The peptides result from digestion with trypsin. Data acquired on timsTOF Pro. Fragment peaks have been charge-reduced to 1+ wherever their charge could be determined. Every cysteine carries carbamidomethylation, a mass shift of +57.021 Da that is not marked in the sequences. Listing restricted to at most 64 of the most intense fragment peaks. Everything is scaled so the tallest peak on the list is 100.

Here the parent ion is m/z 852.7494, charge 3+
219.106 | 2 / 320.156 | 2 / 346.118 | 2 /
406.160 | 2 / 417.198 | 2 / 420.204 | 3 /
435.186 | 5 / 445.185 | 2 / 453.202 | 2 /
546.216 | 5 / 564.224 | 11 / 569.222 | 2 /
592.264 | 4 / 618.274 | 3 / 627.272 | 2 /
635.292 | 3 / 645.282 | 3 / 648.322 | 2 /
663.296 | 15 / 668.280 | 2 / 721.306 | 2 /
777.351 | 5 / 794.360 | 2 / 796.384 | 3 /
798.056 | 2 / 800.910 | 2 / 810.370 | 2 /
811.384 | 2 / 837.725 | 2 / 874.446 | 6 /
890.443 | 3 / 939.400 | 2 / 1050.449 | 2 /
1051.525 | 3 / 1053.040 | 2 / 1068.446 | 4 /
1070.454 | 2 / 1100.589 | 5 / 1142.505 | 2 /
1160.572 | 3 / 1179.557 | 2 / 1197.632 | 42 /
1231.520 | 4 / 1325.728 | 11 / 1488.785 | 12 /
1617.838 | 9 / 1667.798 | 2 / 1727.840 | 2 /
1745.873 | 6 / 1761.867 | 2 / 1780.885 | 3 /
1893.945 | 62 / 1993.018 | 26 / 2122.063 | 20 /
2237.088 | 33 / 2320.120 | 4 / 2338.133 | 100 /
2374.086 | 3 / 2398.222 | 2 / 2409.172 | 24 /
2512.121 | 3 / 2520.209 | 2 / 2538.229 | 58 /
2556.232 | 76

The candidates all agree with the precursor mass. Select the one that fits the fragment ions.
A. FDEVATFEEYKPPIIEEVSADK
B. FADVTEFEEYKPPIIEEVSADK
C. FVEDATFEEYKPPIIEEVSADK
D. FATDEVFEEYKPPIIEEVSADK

Choice D (FATDEVFEEYKPPIIEEVSADK).

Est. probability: 99%
Peak assignments: 320.16 -> b3, 406.16 -> FEE internal, 420.20 -> y4, 435.19 -> b4, 546.22 -> b5-H2O, 564.22 -> b5, 569.22 -> FEEY internal, 645.28 -> b6-H2O, 648.32 -> y6, 663.30 -> b6, 777.35 -> y7, 800.91 -> y14-NH3++, 810.37 -> b7, 890.44 -> y8, 939.40 -> b8, 1050.45 -> b9-H2O, 1053.04 -> y18-NH3++, 1068.45 -> b9, 1100.59 -> y10, 1160.57 -> y20-H2O++, 1197.63 -> y11, 1231.52 -> b10, 1325.73 -> y12, 1488.79 -> y13, 1617.84 -> y14, 1761.87 -> b15-H2O, 1893.95 -> y16, 1993.02 -> y17, 2122.06 -> y18, 2237.09 -> y19, 2320.12 -> y20-H2O, 2338.13 -> y20, 2409.17 -> y21, 2556.23 -> precursor